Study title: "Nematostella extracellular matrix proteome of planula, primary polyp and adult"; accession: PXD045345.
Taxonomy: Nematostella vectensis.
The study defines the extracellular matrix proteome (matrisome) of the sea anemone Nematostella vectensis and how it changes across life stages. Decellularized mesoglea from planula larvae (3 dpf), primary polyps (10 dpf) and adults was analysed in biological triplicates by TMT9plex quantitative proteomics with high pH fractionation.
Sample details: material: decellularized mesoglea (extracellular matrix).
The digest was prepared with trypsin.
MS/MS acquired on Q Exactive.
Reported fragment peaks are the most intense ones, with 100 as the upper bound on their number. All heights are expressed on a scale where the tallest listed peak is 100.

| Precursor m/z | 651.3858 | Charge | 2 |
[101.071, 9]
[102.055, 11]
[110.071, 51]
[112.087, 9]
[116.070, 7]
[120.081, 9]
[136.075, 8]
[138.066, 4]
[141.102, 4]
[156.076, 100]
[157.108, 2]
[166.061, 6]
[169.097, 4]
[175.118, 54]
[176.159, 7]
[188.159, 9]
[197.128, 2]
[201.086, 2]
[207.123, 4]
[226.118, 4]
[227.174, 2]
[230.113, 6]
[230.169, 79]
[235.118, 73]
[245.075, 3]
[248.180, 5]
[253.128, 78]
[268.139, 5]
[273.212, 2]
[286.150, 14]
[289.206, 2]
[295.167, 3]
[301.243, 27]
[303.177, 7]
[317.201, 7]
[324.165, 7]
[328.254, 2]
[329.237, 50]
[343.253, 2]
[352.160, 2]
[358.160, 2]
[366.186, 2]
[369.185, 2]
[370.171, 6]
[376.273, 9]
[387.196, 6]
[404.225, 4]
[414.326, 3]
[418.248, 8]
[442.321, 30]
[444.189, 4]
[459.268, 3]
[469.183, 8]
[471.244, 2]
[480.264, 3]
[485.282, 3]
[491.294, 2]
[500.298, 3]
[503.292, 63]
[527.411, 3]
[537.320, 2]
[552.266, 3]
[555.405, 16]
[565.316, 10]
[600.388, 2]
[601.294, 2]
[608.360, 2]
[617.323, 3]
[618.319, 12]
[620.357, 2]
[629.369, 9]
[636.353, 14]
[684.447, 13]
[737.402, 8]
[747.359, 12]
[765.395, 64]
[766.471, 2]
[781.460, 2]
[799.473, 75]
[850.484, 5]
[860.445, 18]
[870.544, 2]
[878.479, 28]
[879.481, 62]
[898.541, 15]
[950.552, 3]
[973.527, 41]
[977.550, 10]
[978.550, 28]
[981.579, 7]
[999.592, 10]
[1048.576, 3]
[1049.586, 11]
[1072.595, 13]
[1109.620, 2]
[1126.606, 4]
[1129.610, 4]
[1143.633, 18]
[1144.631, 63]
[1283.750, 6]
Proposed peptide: [+229.1629]-VLLEDVTQR
Confidence: 99%
Competing matches: none in contention
Modified residues: a TMT 6/10/11-plex tag on the N-terminus; Calculated monoisotopic mass: 1300.7554 Da; Share of listed intensity explained: 41%; Backbone bonds with an ion: 8 of 8; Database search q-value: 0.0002; From protein: Vesicle transport v-SNARE N-terminal domain-containing protein (NEMVEDRAFT_v1g242901, A7S502); Observed mass: 1300.757 Da; Residues whose order the peaks leave open: none
Fragment ions: 175.118 -> y1 +R | 303.177 -> y2 +Q | 404.225 -> y3 +T | 503.292 -> y4 +V | 618.319 -> y5 +D | 747.359 -> y6 +E | 860.445 -> y7 +L | 973.527 -> y8 +L | 329.237 -> b1 +[+229.1629]-V | 442.321 -> b2 +L | 555.405 -> b3 +L | 684.447 -> b4 +E | 799.473 -> b5 +D | 898.541 -> b6 +V | 999.592 -> b7 +T | 157.108 -> y1-H2O | 286.150 -> y2-NH3 | 387.196 -> y3-NH3 | 485.282 -> y4-H2O | 601.294 -> y5-NH3 | 781.460 -> b5-H2O | 981.579 -> b7-H2O | 301.243 -> a1 | 414.326 -> a2 | 527.411 -> a3 | 870.544 -> a6 | 358.160 -> internal LED | 471.244 -> internal LLED | 101.071 -> Imm-Q | 102.055 -> Imm-E | 112.087 -> Imm-R-NH3 | 230.169 -> cleaved tag